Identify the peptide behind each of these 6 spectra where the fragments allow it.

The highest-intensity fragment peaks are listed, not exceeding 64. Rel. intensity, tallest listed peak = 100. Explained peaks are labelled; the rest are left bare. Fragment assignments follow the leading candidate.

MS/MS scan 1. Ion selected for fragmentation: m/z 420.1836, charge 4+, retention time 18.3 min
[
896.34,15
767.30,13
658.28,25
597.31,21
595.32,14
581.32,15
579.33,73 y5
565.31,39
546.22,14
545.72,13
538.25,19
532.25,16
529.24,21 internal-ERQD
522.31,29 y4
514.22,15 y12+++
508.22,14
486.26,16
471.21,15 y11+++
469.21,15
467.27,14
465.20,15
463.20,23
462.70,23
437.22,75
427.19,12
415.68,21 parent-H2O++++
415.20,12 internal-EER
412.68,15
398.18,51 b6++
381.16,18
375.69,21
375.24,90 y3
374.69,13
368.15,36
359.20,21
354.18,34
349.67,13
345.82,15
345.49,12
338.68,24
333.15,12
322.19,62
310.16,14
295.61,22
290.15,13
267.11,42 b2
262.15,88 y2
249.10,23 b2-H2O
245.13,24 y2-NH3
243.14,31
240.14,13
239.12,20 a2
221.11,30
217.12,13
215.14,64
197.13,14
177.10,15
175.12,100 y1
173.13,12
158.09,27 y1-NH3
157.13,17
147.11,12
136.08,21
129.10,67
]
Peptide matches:
1. HEERQDEHGFISR, carrying a calcium ion in place of two protons (+37.947 Da) at an undetermined site (confidence 90%)

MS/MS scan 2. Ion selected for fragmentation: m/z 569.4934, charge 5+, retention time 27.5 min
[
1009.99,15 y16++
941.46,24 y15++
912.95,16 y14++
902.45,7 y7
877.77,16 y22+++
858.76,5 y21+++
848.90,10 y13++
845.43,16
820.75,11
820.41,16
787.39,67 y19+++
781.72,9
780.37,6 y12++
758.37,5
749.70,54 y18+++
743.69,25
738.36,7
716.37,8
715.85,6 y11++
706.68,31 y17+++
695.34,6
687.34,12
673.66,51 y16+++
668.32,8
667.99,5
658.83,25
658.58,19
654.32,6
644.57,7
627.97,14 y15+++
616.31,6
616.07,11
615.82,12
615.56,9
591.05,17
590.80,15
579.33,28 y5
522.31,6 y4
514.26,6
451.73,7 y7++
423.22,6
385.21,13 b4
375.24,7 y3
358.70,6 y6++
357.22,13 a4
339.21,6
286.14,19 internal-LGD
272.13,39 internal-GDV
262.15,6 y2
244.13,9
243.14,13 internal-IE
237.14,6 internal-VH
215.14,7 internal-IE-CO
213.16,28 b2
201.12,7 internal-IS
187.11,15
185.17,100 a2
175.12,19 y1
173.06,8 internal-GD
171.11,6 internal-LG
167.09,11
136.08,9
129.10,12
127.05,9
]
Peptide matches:
1. VLGDVIEVHGKHEERQDE(cam)HGFISR (confidence 25%)
2. VLGDVIEVHGKHEERQDEH(cam)GFISR (confidence 15%)
3. VLGDVIEVHGKHEE(cam)RQDEHGFISR (confidence 10%)
4. VLGDVIEVHGKHEERQD(cam)EHGFISR (confidence 10%)

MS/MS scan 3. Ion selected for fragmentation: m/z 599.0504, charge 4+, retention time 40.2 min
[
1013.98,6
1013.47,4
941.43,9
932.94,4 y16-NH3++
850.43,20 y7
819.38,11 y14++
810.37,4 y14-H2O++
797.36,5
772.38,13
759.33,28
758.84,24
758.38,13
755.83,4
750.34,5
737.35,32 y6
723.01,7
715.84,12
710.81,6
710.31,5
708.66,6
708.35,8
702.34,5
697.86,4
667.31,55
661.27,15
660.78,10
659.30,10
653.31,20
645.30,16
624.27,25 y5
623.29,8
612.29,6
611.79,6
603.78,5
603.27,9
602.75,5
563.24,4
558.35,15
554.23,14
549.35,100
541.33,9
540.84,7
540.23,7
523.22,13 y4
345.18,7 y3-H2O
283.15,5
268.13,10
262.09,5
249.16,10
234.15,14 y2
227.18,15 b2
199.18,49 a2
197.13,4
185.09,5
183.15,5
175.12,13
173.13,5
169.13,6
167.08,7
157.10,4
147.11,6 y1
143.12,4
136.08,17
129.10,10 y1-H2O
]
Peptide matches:
1. IIPSTPFPQEGQPLILTC(cam)ESK with a calcium ion in place of two protons (+37.947 Da); the site is not settled (confidence 40%)

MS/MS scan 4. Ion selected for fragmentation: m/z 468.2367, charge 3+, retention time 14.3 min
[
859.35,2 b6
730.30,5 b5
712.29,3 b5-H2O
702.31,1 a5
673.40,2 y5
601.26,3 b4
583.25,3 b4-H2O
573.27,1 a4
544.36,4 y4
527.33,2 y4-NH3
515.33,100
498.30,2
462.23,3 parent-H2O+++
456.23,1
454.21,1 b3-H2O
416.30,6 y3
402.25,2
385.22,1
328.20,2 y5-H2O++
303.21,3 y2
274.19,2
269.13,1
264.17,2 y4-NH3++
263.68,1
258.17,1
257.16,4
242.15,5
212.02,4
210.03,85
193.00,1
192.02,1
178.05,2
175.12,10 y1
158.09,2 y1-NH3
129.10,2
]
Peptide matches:
1. (cam)-EREEEEQLKR (confidence 35%)
2. ERE(cam)EEEQLKR (confidence 30%)

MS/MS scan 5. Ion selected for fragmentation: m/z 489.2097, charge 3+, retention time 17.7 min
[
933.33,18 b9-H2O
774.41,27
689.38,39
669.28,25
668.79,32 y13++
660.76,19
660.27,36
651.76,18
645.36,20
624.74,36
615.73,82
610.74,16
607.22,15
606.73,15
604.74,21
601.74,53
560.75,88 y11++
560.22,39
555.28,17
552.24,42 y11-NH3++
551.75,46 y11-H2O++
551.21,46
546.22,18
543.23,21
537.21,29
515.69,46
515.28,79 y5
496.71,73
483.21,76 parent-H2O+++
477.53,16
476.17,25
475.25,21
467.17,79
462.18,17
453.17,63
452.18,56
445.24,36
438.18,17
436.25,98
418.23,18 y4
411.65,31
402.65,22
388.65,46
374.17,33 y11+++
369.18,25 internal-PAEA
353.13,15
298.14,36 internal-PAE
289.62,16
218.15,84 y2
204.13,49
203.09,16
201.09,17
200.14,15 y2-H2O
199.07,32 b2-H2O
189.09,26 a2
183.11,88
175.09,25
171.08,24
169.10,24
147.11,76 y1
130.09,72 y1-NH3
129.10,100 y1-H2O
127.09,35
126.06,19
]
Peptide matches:
1. ESEPQAAAEPAEAK, carrying a calcium ion in place of two protons (+37.947 Da) at an undetermined site (confidence 40%)

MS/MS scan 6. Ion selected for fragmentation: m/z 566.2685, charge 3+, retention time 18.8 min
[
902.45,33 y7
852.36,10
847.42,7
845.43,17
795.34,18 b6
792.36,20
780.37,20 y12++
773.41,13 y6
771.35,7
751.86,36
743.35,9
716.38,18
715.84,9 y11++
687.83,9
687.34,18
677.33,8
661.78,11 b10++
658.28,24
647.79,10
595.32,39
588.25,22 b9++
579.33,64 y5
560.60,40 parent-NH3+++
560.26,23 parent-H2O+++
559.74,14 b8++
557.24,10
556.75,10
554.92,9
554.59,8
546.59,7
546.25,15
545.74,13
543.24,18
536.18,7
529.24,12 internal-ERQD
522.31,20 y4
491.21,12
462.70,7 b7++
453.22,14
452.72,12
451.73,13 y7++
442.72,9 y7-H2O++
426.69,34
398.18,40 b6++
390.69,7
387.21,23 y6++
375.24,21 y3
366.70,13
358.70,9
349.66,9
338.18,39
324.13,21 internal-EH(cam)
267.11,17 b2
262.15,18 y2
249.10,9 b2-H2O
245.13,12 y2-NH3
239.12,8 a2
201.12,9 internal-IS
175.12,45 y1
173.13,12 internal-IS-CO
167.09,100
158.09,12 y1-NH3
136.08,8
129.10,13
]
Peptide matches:
1. HEERQDEH(cam)GFISR (confidence 70%)

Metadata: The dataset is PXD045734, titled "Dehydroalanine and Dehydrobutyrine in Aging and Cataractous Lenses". The origin of the sample is Homo sapiens. Protein cleavage by trypsin. Fragmentation by HCD; spectra measured on Q Exactive.